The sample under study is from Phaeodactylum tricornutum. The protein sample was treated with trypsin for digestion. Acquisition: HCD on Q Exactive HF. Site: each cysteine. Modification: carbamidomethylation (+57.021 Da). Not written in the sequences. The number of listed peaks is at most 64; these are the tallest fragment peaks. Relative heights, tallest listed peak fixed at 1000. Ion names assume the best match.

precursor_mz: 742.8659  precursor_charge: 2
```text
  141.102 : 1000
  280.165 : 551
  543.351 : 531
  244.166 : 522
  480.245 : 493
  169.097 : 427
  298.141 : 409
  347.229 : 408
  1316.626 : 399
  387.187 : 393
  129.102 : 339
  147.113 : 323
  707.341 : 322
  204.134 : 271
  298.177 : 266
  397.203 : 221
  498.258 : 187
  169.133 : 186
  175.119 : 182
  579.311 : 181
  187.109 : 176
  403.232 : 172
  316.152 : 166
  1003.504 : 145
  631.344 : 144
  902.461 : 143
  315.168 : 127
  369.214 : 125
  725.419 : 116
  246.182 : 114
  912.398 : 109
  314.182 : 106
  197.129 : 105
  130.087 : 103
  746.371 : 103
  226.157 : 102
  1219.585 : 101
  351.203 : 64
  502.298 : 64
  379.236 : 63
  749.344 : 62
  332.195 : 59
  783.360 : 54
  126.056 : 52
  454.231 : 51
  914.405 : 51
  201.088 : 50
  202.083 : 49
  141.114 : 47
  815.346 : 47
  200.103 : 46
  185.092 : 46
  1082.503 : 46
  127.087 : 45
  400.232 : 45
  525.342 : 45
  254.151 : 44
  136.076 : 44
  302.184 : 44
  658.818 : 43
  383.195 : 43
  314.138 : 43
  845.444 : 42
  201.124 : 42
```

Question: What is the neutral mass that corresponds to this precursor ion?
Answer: Subtract 1.00728 from the m/z and multiply the result by 2: 1483.717 Da.

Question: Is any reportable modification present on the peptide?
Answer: No, none to report.

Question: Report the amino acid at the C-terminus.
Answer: It is lysine (K).

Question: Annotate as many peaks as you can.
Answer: [(129.10, "y1-H2O"), (130.09, "y1-NH3"), (141.10, "a2"), (147.11, "y1"), (169.10, "b2"), (187.11, "y2-NH3"), (204.13, "y2"), (314.14, "internal-PSE"), (314.18, "y3-H2O"), (315.17, "y3-NH3"), (332.20, "y3"), (387.19, "internal-ETGV"), (403.23, "y4"), (502.30, "y5"), (631.34, "y6"), (658.82, "y13^2"), (707.34, "y14^2"), (746.37, "y7"), (845.44, "y8"), (902.46, "y9"), (1003.50, "y10"), (1082.50, "b11"), (1219.59, "y12"), (1316.63, "y13")]

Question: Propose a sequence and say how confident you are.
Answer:
1. APPSETGVDEVAQGK: 99%